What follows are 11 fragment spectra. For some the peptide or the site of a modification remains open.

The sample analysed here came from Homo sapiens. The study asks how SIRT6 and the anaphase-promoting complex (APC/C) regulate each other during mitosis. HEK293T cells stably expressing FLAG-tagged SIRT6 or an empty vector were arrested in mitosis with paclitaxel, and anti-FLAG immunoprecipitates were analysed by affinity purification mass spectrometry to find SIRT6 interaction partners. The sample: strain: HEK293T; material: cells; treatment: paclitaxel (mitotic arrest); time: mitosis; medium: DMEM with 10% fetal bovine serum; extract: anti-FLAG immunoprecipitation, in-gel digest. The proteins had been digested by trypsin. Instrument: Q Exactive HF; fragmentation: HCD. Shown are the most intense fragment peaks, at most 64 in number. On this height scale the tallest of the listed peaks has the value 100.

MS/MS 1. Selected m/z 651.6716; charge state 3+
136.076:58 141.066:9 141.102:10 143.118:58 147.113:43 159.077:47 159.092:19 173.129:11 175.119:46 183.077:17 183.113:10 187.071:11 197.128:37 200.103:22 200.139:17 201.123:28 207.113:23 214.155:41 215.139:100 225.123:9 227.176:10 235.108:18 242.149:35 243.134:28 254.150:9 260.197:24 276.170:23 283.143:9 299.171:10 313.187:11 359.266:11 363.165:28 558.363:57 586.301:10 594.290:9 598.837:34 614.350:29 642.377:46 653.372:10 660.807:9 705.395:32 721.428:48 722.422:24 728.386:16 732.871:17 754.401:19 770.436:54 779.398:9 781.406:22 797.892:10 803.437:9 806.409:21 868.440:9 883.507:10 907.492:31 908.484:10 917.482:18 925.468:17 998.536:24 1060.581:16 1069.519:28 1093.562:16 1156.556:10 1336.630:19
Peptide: ELVFKEDGQE[+57.0215]YAQVIK, likely, 65%
Marked peaks:
147.113 → y1 +K
260.197 → y2 +I
359.266 → y3 +V
558.363 → y5 +AQ
721.428 → y6 +Y
907.492 → y7 +E[+57.0215]
1336.630 → y11
732.871 → y12 2+ +K
806.409 → y13 2+ +F
243.134 → b2 +EL
797.892 → y13-NH3 2+
225.123 → b2-H2O
215.139 → a2
299.171 → internal-AQV
363.165 → internal-YAQ
136.076 → imm Y

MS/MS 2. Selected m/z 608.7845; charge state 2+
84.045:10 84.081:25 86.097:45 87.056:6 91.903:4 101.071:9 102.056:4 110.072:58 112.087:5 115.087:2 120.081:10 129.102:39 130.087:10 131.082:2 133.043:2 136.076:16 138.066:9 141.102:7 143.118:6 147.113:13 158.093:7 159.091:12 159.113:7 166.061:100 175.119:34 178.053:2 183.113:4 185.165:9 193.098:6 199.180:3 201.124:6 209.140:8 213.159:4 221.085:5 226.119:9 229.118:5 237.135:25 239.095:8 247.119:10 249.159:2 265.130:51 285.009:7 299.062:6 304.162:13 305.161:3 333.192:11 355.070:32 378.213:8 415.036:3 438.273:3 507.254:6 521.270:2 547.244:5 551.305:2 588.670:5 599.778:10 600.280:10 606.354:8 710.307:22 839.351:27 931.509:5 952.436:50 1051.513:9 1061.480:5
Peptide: [+27.9949]-HVLEYNEER, probable, 85%
Precursor error: +2.0 ppm
Residues the ladder does not order: N6-E7
Marked peaks:
175.119 → y1 +R
304.162 → y2 +E
547.244 → y4 +NE
710.307 → y5 +Y
839.351 → y6 +E
952.436 → y7 +L
1051.513 → y8 +V
166.061 → b1 +[+27.9949]-H
265.130 → b2 +V
378.213 → b3 +L
507.254 → b4 +E
158.093 → y1-NH3
247.119 → b2-H2O
138.066 → a1
237.135 → a2
599.778 → parent-H2O 2+
185.165 → internal-VL-CO
213.159 → internal-VL
84.045 → imm E-H2O
86.097 → imm L/I
87.056 → imm N
102.056 → imm E
110.072 → imm H
112.087 → imm R-NH3
136.076 → imm Y
600.280 → parent-H2O 2+ 13C

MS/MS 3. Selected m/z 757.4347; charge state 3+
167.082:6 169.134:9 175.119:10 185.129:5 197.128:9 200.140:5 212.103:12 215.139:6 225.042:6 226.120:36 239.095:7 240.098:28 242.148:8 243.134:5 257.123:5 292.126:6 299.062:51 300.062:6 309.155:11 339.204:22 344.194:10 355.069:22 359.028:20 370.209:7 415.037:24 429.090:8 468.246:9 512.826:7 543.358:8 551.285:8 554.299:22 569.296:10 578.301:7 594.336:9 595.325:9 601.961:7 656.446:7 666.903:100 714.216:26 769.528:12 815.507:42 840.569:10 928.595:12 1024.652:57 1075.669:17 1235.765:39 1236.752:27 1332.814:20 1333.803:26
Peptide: [+57.0215]-QALPQLETPPNPSALLALLAR, possible, 60%
Marked peaks:
175.119 → y1 +R
543.358 → y5
656.446 → y6 +L
769.528 → y7 +L
840.569 → y8 +A
1024.652 → y10 +PS
512.826 → y10 2+
1235.765 → y12 +PN
1332.814 → y13 +P
666.903 → y13 2+
257.123 → b2 +[+57.0215]-QA
370.209 → b3 +L
595.325 → b5 +PQ
240.098 → b2-NH3
578.301 → b5-NH3
309.155 → internal-PPN
339.204 → internal-LPQ
468.246 → internal-PQLE
569.296 → internal-PQLET

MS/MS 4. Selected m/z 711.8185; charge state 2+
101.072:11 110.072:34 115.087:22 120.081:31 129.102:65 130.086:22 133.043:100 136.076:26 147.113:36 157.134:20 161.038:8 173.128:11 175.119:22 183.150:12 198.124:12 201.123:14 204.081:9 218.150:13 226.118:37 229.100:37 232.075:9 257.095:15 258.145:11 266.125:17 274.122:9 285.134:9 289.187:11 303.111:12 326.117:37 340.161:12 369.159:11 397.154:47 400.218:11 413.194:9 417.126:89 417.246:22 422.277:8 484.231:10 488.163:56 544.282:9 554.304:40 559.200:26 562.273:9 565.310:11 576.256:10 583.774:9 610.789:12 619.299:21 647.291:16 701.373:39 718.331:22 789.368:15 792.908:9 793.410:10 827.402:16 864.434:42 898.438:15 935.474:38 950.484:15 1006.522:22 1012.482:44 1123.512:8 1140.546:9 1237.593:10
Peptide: C[+39.9949]IC[+57.0215]AAYFHQAAK, likely, 75%
Marked peaks:
147.113 → y1 +K
218.150 → y2 +A
289.187 → y3 +A
417.246 → y4 +Q
554.304 → y5 +H
701.373 → y6 +F
864.434 → y7 +Y
935.474 → y8 +A
583.774 → y10 2+ +C[+57.0215]A
257.095 → b2 +C[+39.9949]I
417.126 → b3 +C[+57.0215]
488.163 → b4 +A
559.200 → b5 +A
129.102 → y1-H2O
130.086 → y1-NH3
201.123 → y2-NH3
400.218 → y4-NH3
229.100 → a2
204.081 → internal-C[+57.0215]A-CO
232.075 → internal-C[+57.0215]A
266.125 → internal-HQ
274.122 → internal-IC[+57.0215]
285.134 → internal-FH
303.111 → internal-C[+57.0215]AA
413.194 → internal-FHQ
484.231 → internal-FHQA
576.256 → internal-YFHQ
101.072 → imm Q
110.072 → imm H
120.081 → imm F
133.043 → imm C(cam)
136.076 → imm Y

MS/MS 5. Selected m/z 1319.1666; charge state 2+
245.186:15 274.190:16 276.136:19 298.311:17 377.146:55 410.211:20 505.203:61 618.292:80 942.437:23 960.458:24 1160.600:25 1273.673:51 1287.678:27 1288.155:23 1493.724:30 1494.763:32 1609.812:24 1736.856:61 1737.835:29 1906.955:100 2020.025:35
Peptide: NDFQLIGIQDGYLSLLQD[+57.0215]SGEVR, unlikely, 20%; NDFQLIGIQDGYLSLLQDSGE[+57.0215]VR, unlikely, 15%
Too few site-determining ions to place the modification firmly.
Marked peaks for the first candidate:
274.190 → y2 +VR
960.458 → y8
1160.600 → y10 +SL
1273.673 → y11 +L
1736.856 → y15
1906.955 → y17 +GI
2020.025 → y18 +I
377.146 → b3 +NDF
505.203 → b4 +Q
618.292 → b5 +L
276.136 → internal-FQ

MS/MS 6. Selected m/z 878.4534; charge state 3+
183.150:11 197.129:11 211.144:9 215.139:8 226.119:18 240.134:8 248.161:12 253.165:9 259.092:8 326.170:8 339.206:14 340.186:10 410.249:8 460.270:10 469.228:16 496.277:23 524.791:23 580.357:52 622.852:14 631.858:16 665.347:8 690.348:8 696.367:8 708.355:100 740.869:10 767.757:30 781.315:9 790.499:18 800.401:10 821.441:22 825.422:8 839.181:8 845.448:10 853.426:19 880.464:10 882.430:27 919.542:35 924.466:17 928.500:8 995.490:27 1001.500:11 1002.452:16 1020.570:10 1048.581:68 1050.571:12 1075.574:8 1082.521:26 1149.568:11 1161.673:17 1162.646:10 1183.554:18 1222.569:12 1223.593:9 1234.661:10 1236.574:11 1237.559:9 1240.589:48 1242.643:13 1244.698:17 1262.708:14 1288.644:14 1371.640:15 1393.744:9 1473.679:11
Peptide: LRPAAAPLEELTMGTSC[+71.0371]LPDTFTK, likely, 75%
Marked peaks:
248.161 → y2 +TK
496.277 → y4 +TF
708.355 → y6 +PD
821.441 → y7 +L
995.490 → y8 +C[+71.0371]
1082.521 → y9 +S
1183.554 → y10 +T
1240.589 → y11 +G
1371.640 → y12 +M
580.357 → b6
339.206 → b7 2+ +P
790.499 → b8 +L
919.542 → b9 +E
460.270 → b9 2+
1048.581 → b10 +E
524.791 → b10 2+
1161.673 → b11 +L
1262.708 → b12 +T
631.858 → b12 2+
1393.744 → b13 +M
690.348 → y6-H2O
1222.569 → y11-H2O
253.165 → b2-NH3
1244.698 → b12-H2O
622.852 → b12-H2O 2+
183.150 → internal-PL-CO
197.129 → internal-LT-H2O
211.144 → internal-PL
215.139 → internal-LT
240.134 → internal-PAA
259.092 → internal-EE
326.170 → internal-LPD
340.186 → internal-PLE
469.228 → internal-PLEE

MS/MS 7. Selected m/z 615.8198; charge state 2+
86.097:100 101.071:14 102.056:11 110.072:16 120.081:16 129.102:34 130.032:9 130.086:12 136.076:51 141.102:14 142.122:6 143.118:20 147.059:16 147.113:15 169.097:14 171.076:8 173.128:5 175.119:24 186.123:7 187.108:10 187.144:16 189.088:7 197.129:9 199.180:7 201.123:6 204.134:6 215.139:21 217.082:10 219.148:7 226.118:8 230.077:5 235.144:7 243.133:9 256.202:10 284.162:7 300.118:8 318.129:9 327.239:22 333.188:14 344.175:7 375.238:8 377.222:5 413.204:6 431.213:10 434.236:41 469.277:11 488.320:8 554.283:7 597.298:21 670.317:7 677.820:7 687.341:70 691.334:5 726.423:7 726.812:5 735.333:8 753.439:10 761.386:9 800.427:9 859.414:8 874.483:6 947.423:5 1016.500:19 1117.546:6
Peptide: ITSEIPQTE[+57.0215]R, likely, 70%
Marked peaks:
175.119 → y1 +R
687.341 → y5
344.175 → y5 2+
800.427 → y6 +I
1016.500 → y8 +SE
1117.546 → y9 +T
215.139 → b2 +IT
431.213 → b4 +SE
670.317 → y5-NH3
197.129 → b2-H2O
284.162 → b3-H2O
413.204 → b4-H2O
187.144 → a2
300.118 → internal-TSE-H2O
318.129 → internal-TSE
86.097 → imm L/I
101.071 → imm Q
102.056 → imm E

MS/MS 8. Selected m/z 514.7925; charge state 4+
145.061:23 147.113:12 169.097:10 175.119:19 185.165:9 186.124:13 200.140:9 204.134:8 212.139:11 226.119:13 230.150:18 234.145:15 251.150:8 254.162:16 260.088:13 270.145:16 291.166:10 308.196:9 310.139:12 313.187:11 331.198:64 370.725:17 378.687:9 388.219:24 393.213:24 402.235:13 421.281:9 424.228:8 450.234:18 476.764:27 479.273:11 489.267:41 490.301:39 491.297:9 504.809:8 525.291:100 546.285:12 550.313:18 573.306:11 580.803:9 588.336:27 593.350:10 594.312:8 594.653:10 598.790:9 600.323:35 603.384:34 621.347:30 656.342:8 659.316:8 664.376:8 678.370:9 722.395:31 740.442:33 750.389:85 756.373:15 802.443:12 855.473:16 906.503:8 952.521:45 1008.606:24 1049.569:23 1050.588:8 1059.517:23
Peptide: TKYPTQSGK[+57.0215]PPLLVSAPSK, possible, 40%; [+57.0215]-TKYPTQSGKPPLLVSAPSK, unlikely, 10%
Too few site-determining ions to place the modification firmly.
Marked peaks for the first candidate:
147.113 → y1 +K
234.145 → y2 +S
331.198 → y3 +P
402.235 → y4 +A
489.267 → y5 +S
588.336 → y6 +V
1008.606 → y10
504.809 → y10 2+
230.150 → b2 +TK
393.213 → b3 +Y
573.306 → b10 2+
678.370 → b12 2+ +PL
313.187 → y3-H2O
212.139 → b2-H2O
308.196 → internal-PPL
421.281 → internal-PPLL

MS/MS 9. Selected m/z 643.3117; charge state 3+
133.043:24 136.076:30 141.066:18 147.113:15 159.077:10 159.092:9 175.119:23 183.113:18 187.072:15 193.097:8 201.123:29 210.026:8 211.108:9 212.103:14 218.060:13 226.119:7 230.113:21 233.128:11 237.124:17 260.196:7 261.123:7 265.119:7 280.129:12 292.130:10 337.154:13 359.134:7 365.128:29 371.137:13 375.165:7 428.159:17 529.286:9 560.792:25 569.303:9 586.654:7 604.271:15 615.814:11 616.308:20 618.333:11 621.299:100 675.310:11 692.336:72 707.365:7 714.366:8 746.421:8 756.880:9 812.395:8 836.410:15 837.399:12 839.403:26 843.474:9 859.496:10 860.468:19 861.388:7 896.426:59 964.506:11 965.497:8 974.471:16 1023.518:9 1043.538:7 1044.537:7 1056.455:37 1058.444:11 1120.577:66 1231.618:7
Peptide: ADTQTYQPYNKD[+57.0215]WIK, possible, 55%; ADTQTYQPYNK[+57.0215]DWIK, unlikely, 15%
Too few site-determining ions to place the modification firmly.
Marked peaks for the first candidate:
147.113 → y1 +K
260.196 → y2 +I
618.333 → y4 +D[+57.0215]W
746.421 → y5 +K
860.468 → y6 +N
1023.518 → y7 +Y
1120.577 → y8 +P
560.792 → y8 2+
756.880 → y11 2+ +TYQ
187.072 → b2 +AD
1231.618 → y9-NH3
615.814 → y9-H2O 2+
616.308 → y9-NH3 2+
812.395 → y12-NH3 2+
159.077 → a2
375.165 → internal-PYN
675.310 → internal-PYNKD[+57.0215]
861.388 → internal-PYNKD[+57.0215]W
136.076 → imm Y
159.092 → imm W

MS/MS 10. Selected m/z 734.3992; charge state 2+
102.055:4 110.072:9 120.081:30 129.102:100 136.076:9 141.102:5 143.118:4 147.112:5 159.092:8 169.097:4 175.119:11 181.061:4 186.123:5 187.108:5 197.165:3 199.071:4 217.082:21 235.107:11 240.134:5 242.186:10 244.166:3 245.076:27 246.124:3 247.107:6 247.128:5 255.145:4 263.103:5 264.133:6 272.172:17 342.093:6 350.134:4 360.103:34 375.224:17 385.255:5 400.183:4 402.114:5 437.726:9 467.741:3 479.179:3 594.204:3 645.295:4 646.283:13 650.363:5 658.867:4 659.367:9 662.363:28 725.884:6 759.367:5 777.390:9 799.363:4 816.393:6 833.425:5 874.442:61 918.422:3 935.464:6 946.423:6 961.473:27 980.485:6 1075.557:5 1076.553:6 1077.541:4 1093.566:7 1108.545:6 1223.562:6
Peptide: [+57.0215]-QYAKDIGFIKLD, unlikely, 20%; QYAK[+57.0215]DIGFIKLD, unlikely, 15%; QYAKD[+57.0215]IGFIKLD, unlikely, 5%
Too few site-determining ions to place the modification firmly.
Marked peaks for the first candidate:
247.128 → y2 +LD
375.224 → y3 +K
833.425 → b7
980.485 → b8 +F
1093.566 → b9 +I
645.295 → b5-H2O
646.283 → b5-NH3
759.367 → b6-NH3
816.393 → b7-NH3
1075.557 → b9-H2O
1076.553 → b9-NH3
658.867 → b11-H2O 2+
659.367 → b11-NH3 2+
725.884 → parent-NH3 2+
120.081 → imm F
136.076 → imm Y

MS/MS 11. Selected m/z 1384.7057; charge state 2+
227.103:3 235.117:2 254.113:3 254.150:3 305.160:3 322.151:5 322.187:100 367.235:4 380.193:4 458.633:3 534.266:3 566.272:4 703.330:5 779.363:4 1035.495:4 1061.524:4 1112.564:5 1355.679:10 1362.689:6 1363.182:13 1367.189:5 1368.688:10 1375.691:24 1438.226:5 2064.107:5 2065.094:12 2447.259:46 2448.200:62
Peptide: ELHWHPQ[+0.9840]C[+57.0215]PGLLVSTALSGFTIFR selected as M+1, possible, 55%
Marked peaks:
322.187 → y2 +FR
2065.094 → y19
380.193 → b3 +ELH
566.272 → b4 +W
703.330 → b5 +H
305.160 → y2-NH3
1375.691 → parent-NH3 2+
227.103 → internal-PQ[+0.9840]
235.117 → internal-HP